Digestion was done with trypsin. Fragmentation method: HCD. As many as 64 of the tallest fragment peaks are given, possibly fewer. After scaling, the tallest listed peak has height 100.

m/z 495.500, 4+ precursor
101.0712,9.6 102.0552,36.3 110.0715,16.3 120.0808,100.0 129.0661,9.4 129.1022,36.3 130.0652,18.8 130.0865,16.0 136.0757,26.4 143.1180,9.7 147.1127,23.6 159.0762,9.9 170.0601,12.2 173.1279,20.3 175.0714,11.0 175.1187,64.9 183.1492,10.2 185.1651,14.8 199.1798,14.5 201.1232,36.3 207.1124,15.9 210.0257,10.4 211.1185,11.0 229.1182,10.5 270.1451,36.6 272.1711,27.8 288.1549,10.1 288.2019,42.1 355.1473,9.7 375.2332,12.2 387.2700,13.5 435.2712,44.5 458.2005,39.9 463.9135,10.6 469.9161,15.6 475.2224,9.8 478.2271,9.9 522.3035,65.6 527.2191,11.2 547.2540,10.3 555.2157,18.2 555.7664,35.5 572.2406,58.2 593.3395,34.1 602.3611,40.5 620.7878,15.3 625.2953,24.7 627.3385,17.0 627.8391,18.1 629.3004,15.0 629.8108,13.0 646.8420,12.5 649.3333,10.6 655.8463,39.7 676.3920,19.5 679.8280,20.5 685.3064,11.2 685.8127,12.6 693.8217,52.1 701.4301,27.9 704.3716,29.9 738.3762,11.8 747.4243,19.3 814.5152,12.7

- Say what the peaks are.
  102.06 imm E; 120.08 imm F; 159.08 AS internal; 175.12 y1; 211.12 b2-NH3; 288.20 y2; 355.15 b7-NH3^2; 435.27 y3; 458.20 b4; 469.92 y12^3; 522.30 y4; 547.25 b10-NH3^2; 555.22 b5-NH3; 555.77 b10^2; 572.24 b5; 593.34 y5; 620.79 b11-NH3^2; 627.34 y10^2; 627.84 y10^2 isotope; 629.30 b11^2; 646.84 y11-H2O^2; 655.85 y11^2; 685.31 b12-NH3^2; 685.81 b12-NH3^2 isotope; 693.82 b12^2; 704.37 y12^2

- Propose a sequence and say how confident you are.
  ARDDNPGLRDFEASFIR, 0.99

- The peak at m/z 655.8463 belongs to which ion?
  For m/z 655.8463, the assignment is y11^2: the last 11 residues (GLRDFEASFIR), charge 2+.

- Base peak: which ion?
  m/z 120.0808, ion imm F, the immonium ion of phenylalanine.

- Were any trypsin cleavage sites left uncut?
  2, after R2 and R9.